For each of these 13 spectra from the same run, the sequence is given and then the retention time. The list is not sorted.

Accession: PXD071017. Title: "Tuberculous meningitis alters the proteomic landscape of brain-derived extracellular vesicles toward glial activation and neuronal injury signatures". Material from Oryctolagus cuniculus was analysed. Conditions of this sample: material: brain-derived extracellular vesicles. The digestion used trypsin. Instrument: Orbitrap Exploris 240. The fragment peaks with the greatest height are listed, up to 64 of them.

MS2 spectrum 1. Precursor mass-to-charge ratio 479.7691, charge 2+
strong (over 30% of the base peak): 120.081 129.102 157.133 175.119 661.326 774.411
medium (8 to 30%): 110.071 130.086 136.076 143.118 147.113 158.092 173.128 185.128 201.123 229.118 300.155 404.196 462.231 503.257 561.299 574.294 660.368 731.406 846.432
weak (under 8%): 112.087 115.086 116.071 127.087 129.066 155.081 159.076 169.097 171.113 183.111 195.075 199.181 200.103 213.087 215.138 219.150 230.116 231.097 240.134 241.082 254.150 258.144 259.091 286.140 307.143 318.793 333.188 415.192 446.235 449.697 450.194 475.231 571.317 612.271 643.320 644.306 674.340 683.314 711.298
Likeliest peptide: ALISAAQER 0.99
Ions assigned:
y6: 661.33
a2: 157.13
y7: 774.41
y1: 175.12
b2: 185.13
y5: 574.29
y4: 503.26
y1-NH3: 158.09
imm. R-NH3: 112.09
y6-NH3: 644.31
y3-NH3: 415.19
y6-H2O: 643.32
Retention time: 29.8 min

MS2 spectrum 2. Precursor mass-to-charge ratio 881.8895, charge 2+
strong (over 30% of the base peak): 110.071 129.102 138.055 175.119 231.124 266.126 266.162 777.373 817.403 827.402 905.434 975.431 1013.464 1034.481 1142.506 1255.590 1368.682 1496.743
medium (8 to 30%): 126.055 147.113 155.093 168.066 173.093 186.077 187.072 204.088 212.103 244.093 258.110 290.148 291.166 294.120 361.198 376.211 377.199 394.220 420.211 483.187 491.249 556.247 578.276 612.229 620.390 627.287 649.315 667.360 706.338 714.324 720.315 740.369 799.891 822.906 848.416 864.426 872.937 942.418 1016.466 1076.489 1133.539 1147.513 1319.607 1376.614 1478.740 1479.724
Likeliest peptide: EAGEGGEVEGAAGASAEGSK 0.99
Ions assigned:
y11: 905.43
y12: 1034.48
y1-H2O: 129.10
y9: 777.37
int GEG: 244.09
y13: 1133.54
y8: 706.34
y6: 578.28
y16: 1376.61
b7-H2O: 612.23
b6-H2O: 483.19
y10: 848.42
y3: 291.17
y15: 1319.61
y7: 649.32
y4: 420.21
y1: 147.11
a2: 173.09
b3: 258.11
y12-H2O: 1016.47
y5: 491.25
Likely interfering peptide: KHQLLEADISAHEDR, charge 2, m/z 881.45; its peaks: y1 175.12, b2 266.16, y2 290.15, b3 394.22, y4 556.25, b5 620.39, y5 627.29, y7 827.40, y9 1013.46, y10 1142.51, y11 1255.59, y12 1368.68, y13 1496.74
Retention time: 28.1 min

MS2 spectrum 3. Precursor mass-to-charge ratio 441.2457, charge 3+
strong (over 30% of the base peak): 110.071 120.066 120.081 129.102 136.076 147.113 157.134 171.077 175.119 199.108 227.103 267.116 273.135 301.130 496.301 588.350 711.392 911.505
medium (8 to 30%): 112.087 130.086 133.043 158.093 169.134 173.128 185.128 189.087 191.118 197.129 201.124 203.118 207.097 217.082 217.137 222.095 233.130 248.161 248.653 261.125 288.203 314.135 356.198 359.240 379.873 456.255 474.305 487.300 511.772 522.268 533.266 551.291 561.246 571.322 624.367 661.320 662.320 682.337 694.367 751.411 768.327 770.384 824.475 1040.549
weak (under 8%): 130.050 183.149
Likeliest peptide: ALPESLSQHALR 0.99
Ions assigned:
imm. H: 110.07
a2: 157.13
y1: 175.12
y6: 711.39
y8: 911.51
y4: 496.30
y3: 359.24
y9: 1040.55
b2: 185.13
int PES: 314.14
y10³⁺: 379.87
y2: 288.20
y7: 824.48
y1-NH3: 158.09
y8²⁺: 456.26
y4²⁺: 248.65
y9-H2O²⁺: 511.77
y6²⁺: 356.20
y6-NH3: 694.37
imm. R-NH3: 112.09
Retention time: 36.6 min

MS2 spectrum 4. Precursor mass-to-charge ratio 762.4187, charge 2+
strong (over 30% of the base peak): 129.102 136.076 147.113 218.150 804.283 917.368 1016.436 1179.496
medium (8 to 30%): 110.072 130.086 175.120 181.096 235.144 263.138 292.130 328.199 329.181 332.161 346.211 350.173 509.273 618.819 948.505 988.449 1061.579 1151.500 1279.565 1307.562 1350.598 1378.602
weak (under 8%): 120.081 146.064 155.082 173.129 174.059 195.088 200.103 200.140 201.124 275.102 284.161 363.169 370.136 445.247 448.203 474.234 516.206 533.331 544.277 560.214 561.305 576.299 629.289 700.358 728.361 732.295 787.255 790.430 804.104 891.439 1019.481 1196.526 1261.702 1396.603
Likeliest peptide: VYSILGTTLKDEGK 0.99
Ions assigned:
imm. Y: 136.08
y1-H2O: 129.10
y1: 147.11
y1-NH3: 130.09
a2: 235.14
y9: 948.51
y10: 1061.58
b2: 263.14
b3: 350.17
b3-H2O: 332.16
y12: 1261.70
y5: 576.30
y7: 790.43
b4-H2O: 445.25
y4: 448.20
Retention time: 45.5 min

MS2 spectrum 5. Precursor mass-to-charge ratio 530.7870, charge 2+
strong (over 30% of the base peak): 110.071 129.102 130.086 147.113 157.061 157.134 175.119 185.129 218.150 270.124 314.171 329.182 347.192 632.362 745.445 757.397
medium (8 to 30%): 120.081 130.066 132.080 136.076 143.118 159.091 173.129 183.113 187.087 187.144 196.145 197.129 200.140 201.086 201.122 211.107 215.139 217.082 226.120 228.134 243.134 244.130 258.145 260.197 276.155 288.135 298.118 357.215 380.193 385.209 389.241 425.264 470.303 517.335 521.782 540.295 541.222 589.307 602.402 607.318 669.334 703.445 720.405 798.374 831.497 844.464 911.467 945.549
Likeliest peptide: EWLDKIEK 0.99
Ions assigned:
y1-H2O: 129.10
y1: 147.11
y6: 745.45
y1-NH3: 130.09
y5: 632.36
a2: 288.14
y2-H2O: 258.15
b2-H2O: 298.12
p-H2O²⁺: 521.78
y4: 517.34
int LDK: 357.22
y2: 276.16
y3: 389.24
imm. W: 159.09
Likely interfering peptide: ELHINLIPNKQDR, charge 3, m/z 530.63; its peaks: y1 175.12, b2 243.13, b3 380.19, b5 607.32, b6 720.41, y6 757.40
Retention time: 39.4 min

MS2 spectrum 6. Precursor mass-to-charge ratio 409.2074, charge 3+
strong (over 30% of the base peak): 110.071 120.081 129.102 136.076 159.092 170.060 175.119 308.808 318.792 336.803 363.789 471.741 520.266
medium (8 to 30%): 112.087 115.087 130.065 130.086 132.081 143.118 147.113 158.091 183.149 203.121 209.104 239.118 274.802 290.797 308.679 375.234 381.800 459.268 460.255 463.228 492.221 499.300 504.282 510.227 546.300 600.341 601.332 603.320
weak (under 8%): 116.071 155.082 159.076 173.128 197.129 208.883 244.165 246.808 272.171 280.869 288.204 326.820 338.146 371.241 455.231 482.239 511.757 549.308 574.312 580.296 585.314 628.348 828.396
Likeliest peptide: WPPNDRPSTR 0.99
Ions assigned:
y1: 175.12
y8²⁺: 471.74
imm. W: 159.09
y9²⁺: 520.27
imm. R-NH3: 112.09
y4: 460.26
y1-NH3: 158.09
y8-NH3²⁺: 463.23
y5²⁺: 308.68
y9-NH3²⁺: 511.76
y7-NH3: 828.40
Retention time: 25.5 min

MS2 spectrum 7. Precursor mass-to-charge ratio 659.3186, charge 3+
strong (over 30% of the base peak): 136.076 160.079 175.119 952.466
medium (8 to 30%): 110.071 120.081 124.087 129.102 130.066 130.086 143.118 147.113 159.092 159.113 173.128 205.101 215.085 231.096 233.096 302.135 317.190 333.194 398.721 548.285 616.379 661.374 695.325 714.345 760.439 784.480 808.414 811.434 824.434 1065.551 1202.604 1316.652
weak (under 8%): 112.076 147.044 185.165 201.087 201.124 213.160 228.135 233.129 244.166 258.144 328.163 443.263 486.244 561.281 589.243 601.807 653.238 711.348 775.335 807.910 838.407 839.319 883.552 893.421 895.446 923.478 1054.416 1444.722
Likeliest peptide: MTEAVQNHIGSLNWGYR 0.99
Ions assigned:
imm. Y: 136.08
y8: 952.47
y1: 175.12
y9: 1065.55
imm. H: 110.07
a2: 205.10
imm. W: 159.09
b2-H2O: 215.09
y11: 1316.65
y10: 1202.60
y6: 808.41
b2: 233.10
y5: 695.33
int TEA: 302.14
int TE: 231.10
int SL-CO: 173.13
y12-NH3²⁺: 714.35
y7: 895.45
int IGS: 258.14
int SL: 201.12
y14²⁺: 807.91
int EA: 201.09
y10²⁺: 601.81
int VQ: 228.14
y12: 1444.72
Retention time: 49.4 min

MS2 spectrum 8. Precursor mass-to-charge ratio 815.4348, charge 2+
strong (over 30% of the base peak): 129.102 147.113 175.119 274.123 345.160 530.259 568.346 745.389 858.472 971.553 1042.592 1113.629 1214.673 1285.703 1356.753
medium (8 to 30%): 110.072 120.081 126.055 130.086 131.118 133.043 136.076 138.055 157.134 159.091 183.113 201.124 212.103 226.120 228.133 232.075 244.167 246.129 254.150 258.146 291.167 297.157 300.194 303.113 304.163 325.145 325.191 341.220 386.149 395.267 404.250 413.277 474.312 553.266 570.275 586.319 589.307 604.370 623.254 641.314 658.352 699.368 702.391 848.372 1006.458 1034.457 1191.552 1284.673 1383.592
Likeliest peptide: LC(cam)AATAAILSKPEER 0.99
Ions assigned:
y7: 858.47
y9: 1042.59
y10: 1113.63
y11: 1214.67
y8: 971.55
y13: 1356.75
y6: 745.39
b3: 345.16
y4: 530.26
y12: 1285.70
b2: 274.12
y1: 175.12
int C(cam)AA: 303.11
y5: 658.35
b7-H2O: 641.31
a2: 246.13
b6-H2O: 570.28
int LS-H2O: 183.11
y2: 304.16
imm. C(cam): 133.04
int LS: 201.12
int C(cam)A: 232.08
Retention time: 39.0 min

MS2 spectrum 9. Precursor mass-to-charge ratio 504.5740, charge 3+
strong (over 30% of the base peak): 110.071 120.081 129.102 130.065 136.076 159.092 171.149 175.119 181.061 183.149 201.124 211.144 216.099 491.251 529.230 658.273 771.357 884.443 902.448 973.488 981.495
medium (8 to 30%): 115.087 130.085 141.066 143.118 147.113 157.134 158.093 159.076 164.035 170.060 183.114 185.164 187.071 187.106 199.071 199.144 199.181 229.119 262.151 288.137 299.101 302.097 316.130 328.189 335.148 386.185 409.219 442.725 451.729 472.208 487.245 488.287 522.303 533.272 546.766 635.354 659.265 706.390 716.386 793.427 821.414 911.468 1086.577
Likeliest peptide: SQWEPLLEGHC(cam)R 0.99
Ions assigned:
b2: 216.10
y5: 658.27
y6: 771.36
y4: 529.23
y8: 981.50
int PL-CO: 183.15
y1: 175.12
imm. W: 159.09
imm. H: 110.07
y8²⁺: 491.25
int PL: 211.14
y7: 884.44
y2: 335.15
int WE: 316.13
b2-NH3: 199.07
int WE-CO: 288.14
y3: 472.21
y1-NH3: 158.09
y6²⁺: 386.19
y9-H2O²⁺: 546.77
y7²⁺: 442.73
Likely interfering peptide: ADDAFEALR, charge 2, m/z 504.24; its peaks: b2 187.07, b3 302.10, y4 488.29, y5 635.35, y6 706.39, y7 821.41
Retention time: 42.8 min

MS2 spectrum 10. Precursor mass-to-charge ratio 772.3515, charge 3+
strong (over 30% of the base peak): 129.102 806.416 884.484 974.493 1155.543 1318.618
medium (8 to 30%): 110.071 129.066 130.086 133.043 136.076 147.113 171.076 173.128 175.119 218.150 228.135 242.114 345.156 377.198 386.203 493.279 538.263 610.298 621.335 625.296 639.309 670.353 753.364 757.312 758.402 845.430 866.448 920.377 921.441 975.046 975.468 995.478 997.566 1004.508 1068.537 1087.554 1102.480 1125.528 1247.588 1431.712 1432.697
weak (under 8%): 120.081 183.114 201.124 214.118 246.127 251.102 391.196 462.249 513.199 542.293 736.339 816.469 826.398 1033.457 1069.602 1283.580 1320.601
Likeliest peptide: TVMAHGC(cam)YLSAEELNTFSER 0.99
Ions assigned:
y6: 753.36
imm. Y: 136.08
imm. H: 110.07
imm. C(cam): 133.04
y1: 175.12
y7: 866.45
a2: 173.13
b8: 920.38
y8: 995.48
b10-H2O: 1102.48
y5: 639.31
y4: 538.26
b7: 757.31
b2: 201.12
imm. F: 120.08
y3: 391.20
b2-H2O: 183.11
b9: 1033.46
Likely interfering peptide: KIDGQQTIIAC(cam)IESHQFQAK, charge 3, m/z 772.40; its peaks: y1 147.11, y2 218.15, y4 493.28, b5 542.29, y5 621.34, b6 670.35, y7 845.43, b8 884.48, b9 997.57, y9 1087.55, y10 1247.59, y11 1318.62, y12 1431.71
Retention time: 51.7 min

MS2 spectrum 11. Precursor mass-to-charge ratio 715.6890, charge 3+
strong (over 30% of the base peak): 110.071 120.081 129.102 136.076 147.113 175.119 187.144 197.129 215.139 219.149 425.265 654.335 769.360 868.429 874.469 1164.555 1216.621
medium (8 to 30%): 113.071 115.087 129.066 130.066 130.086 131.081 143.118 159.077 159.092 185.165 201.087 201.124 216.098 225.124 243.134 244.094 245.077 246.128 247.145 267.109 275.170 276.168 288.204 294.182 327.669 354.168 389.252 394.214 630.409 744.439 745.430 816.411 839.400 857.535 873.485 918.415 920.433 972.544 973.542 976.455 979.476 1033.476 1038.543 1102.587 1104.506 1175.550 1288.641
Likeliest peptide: VFFVHEGYQGLVDGGDHIR 0.99
Ions assigned:
imm. F: 120.08
imm. H: 110.07
y7: 769.36
y6: 654.34
y8: 868.43
y1: 175.12
imm. Y: 136.08
b10: 1164.56
a2: 219.15
y3: 425.27
b2: 247.15
y10: 1038.54
y6²⁺: 327.67
b8: 979.48
b7: 816.41
y2: 288.20
int HE: 267.11
b3: 394.21
b17-H2O²⁺: 920.43
Likely interfering peptide: SADESGQALLAAGHYASDEVR, charge 3, m/z 716.34; its peaks: b2 159.08, y8 976.46, y9 1033.48, y10 1104.51, y11 1175.55
Retention time: 50.1 min

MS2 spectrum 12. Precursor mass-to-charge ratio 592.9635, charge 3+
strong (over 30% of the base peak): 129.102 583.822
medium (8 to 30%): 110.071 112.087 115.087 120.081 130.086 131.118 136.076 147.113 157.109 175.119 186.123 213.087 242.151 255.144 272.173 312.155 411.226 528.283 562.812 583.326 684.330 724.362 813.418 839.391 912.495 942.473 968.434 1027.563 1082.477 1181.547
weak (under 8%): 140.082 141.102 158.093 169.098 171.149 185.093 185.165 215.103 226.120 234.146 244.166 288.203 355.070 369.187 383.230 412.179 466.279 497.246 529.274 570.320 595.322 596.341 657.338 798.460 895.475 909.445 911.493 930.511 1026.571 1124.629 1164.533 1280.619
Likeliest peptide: GKPDVVVNEDEEYKR 0.99
Ions assigned:
y1: 175.12
int PDV: 312.16
y8: 1082.48
y9: 1181.55
imm. Y: 136.08
y1-H2O: 157.11
int PDVV: 411.23
y6: 839.39
b2: 186.12
imm. R-NH3: 112.09
y5: 724.36
y7: 968.43
b2-NH3: 169.10
y10: 1280.62
b6: 596.34
y1-NH3: 158.09
y3: 466.28
y4: 595.32
Retention time: 27.2 min

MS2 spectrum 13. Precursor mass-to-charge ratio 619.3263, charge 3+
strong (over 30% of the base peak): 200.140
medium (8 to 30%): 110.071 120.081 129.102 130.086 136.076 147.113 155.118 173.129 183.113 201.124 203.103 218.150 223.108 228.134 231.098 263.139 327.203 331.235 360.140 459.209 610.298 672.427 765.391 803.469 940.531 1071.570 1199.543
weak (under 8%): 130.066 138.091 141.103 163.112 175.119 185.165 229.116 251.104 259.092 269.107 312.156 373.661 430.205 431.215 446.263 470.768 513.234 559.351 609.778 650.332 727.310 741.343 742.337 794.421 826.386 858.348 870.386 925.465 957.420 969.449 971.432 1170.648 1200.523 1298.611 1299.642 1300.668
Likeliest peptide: NLVTEEVMHMLLDLAK 0.99
Ions assigned:
a2: 200.14
b2: 228.13
y1: 147.11
y1-H2O: 129.10
y8: 940.53
y1-NH3: 130.09
y2: 218.15
int TE: 231.10
y9: 1071.57
y7: 803.47
imm. H: 110.07
int TEE: 360.14
y2-NH3: 201.12
y3: 331.24
b3: 327.20
int TE-CO: 203.10
int VTEE: 459.21
y13²⁺: 765.39
y6: 672.43
int MH: 269.11
y8²⁺: 470.77
y4: 446.26
y5: 559.35
int EE: 259.09
y10: 1170.65
int EV: 229.12
int MHML: 513.23
Retention time: 76.2 min